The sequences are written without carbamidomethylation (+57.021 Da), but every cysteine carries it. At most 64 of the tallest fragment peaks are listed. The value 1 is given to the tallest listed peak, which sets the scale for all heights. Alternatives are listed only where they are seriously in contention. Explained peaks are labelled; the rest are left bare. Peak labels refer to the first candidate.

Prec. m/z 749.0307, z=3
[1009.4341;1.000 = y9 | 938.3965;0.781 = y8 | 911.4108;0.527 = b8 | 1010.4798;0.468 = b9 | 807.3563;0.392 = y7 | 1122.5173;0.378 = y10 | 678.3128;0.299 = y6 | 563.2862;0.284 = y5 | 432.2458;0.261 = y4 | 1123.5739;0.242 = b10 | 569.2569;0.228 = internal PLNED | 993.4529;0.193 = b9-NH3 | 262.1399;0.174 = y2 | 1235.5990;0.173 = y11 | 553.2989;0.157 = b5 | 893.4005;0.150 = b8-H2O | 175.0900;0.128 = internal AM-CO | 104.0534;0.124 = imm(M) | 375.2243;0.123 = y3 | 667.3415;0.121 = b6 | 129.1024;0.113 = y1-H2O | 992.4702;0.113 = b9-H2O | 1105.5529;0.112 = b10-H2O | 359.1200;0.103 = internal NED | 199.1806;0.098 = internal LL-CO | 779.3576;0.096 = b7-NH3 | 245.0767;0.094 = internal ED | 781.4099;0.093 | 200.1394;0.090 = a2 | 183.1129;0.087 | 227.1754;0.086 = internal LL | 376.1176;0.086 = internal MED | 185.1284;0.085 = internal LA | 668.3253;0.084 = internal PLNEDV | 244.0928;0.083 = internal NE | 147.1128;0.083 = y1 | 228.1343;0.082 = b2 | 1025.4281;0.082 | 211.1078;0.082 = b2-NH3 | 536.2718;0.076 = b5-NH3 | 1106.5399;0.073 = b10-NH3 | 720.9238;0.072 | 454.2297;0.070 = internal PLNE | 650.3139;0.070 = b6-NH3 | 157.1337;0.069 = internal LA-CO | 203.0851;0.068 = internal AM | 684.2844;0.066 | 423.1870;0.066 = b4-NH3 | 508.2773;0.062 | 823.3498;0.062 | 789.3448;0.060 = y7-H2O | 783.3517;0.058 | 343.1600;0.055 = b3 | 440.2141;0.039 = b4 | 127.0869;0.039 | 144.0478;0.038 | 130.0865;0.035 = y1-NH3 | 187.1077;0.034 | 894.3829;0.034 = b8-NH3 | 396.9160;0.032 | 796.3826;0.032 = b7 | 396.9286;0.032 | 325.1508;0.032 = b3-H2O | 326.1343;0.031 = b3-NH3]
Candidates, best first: {"QVDPLNEDVLLAMEDMGLDK": "confident"}
Error: +2.2 ppm
Cleavages seen: 18 of 19
Taxon: Homo sapiens
Precursor neutral mass: 2244.070 Da
Order not shown by the fragments: Q1-V2

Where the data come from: This one is from Homo sapiens. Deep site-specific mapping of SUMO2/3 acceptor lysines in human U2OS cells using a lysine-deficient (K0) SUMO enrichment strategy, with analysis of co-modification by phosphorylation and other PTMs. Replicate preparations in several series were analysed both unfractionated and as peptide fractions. Cleaved with trypsin. Fragmentation method: HCD.